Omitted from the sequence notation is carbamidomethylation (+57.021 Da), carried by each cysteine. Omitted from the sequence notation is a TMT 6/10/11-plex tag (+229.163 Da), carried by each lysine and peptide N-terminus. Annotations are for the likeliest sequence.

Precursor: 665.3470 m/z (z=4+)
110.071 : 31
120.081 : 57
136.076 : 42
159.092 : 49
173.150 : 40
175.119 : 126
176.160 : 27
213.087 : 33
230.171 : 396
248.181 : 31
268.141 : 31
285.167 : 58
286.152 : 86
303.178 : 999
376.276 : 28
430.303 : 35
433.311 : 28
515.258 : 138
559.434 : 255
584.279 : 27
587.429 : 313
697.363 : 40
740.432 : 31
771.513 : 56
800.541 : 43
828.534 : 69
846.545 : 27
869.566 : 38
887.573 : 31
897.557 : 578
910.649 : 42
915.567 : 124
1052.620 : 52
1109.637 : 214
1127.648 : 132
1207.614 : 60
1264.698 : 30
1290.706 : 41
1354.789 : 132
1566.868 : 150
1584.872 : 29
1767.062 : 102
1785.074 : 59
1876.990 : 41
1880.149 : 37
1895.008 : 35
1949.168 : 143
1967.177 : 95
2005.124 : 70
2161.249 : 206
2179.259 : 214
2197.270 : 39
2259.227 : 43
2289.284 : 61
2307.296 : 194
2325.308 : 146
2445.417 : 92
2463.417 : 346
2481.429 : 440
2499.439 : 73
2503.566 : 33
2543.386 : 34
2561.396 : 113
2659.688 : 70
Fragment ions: 175.119 (y(1)), 303.178 (y(2)), 515.258 (y(4)), 587.429 (b(1)), 771.513 (b(3)), 828.534 (b(4)), 1207.614 (b(7)), 285.167 (y(2)-H2O), 286.152 (y(2)-NH3), 584.279 (y(5)-H3PO4), 697.363 (y(6)-H3PO4), 897.557 (b(5)-H3PO4), 1109.637 (b(7)-H3PO4), 559.434 (a(1)), 800.541 (a(4)), 213.087 (internal-PD), 159.092 (imm(W)), 230.171 (cleaved tag)
Assignment: KPSGS(+79.97)PDLWKLS(+79.97)PDQR [confident]
Molecular formula: C104[13C]12H189N26[15N]3O37P2 | Monoisotopic mass: 2657.3588 Da | Explained intensity: 48% | Backbone bonds with an ion: 7 of 15 | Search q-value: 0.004 | Observed mass: 2657.359 Da | Order not shown by the fragments: P2-S3, S5-D7, L8-S12, P13-D14

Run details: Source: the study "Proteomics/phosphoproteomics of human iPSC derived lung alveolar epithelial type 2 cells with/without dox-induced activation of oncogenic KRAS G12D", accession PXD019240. Sample organism: Homo sapiens. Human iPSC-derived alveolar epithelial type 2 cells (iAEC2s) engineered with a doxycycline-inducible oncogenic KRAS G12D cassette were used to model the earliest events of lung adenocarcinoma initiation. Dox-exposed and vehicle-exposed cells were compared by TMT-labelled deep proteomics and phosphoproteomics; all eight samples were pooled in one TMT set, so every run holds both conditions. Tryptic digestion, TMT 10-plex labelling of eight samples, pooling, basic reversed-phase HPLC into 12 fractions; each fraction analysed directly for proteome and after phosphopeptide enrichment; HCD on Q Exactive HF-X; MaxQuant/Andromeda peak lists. The sample: strain: iPSC line with NKX2-1 GFP and SFTPC tdTomato reporters; material: iPSC-derived alveolar epithelial type 2 cells; genotype: doxycycline-inducible KRAS G12D in AAVS1; extract: phosphopeptide enrichment; tmt mix: doxycycline vs vehicle. Enzyme: trypsin. Instrument used: Q Exactive HF-X. Fragments with a clear isotope pattern were recalculated as singly charged ions.